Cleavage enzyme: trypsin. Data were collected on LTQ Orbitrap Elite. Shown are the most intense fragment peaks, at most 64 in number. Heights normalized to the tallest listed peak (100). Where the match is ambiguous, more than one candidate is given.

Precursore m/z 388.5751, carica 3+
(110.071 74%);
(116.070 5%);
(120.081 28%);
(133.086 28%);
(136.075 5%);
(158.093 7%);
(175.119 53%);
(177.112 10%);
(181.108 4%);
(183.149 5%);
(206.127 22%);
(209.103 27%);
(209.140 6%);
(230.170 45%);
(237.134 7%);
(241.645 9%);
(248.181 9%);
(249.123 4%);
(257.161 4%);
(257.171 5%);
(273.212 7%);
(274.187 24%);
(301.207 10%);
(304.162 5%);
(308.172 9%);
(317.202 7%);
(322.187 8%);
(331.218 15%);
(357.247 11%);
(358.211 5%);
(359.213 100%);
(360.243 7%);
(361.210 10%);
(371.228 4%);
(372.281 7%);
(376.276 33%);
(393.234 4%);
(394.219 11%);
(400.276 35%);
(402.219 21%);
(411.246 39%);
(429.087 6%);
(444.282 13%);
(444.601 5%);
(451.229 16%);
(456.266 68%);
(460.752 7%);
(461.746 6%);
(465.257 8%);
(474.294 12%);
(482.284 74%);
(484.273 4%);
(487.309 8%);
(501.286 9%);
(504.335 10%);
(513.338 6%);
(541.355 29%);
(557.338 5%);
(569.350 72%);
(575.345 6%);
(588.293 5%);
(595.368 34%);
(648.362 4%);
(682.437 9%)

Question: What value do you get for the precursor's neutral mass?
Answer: Evaluating 3 × (m/z − 1.00728) gives 1162.703 Da.

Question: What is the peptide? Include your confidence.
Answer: [TMT6plex]-EPLLAHVR
Confidence: 0.99

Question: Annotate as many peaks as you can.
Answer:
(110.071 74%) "imm(H)";
(116.070 5%) "?";
(120.081 28%) "?";
(133.086 28%) "?";
(136.075 5%) "?";
(158.093 7%) "y1-NH3";
(175.119 53%) "y1";
(177.112 10%) "?";
(181.108 4%) "internal-AH-CO";
(183.149 5%) "?";
(206.127 22%) "y3++";
(209.103 27%) "internal-AH";
(209.140 6%) "internal-HV-CO";
(230.170 45%) "intact tag";
(237.134 7%) "internal-HV";
(241.645 9%) "y4++";
(248.181 9%) "?";
(249.123 4%) "?";
(257.161 4%) "y2-NH3";
(257.171 5%) "?";
(273.212 7%) "?";
(274.187 24%) "y2";
(301.207 10%) "?";
(304.162 5%) "?";
(308.172 9%) "internal-AHV";
(317.202 7%) "?";
(322.187 8%) "internal-LAH";
(331.218 15%) "a1";
(357.247 11%) "?";
(358.211 5%) "?";
(359.213 100%) "b1";
(360.243 7%) "?";
(361.210 10%) "?";
(371.228 4%) "?";
(372.281 7%) "?";
(376.276 33%) "?";
(393.234 4%) "y3-H2O";
(394.219 11%) "y3-NH3";
(400.276 35%) "?";
(402.219 21%) "?";
(411.246 39%) "y3";
(429.087 6%) "?";
(444.282 13%) "?";
(444.601 5%) "?";
(451.229 16%) "?";
(456.266 68%) "b2";
(460.752 7%) "?";
(461.746 6%) "?";
(465.257 8%) "y4-NH3";
(474.294 12%) "?";
(482.284 74%) "y4";
(484.273 4%) "?";
(487.309 8%) "?";
(501.286 9%) "?";
(504.335 10%) "?";
(513.338 6%) "?";
(541.355 29%) "a3";
(557.338 5%) "?";
(569.350 72%) "b3";
(575.345 6%) "?";
(588.293 5%) "?";
(595.368 34%) "y5";
(648.362 4%) "?";
(682.437 9%) "b4"

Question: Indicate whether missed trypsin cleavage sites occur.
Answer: No site was missed.

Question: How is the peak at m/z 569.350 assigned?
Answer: mz=569.350; ion=b3; description=the first 3 residues (EPL), charge 1+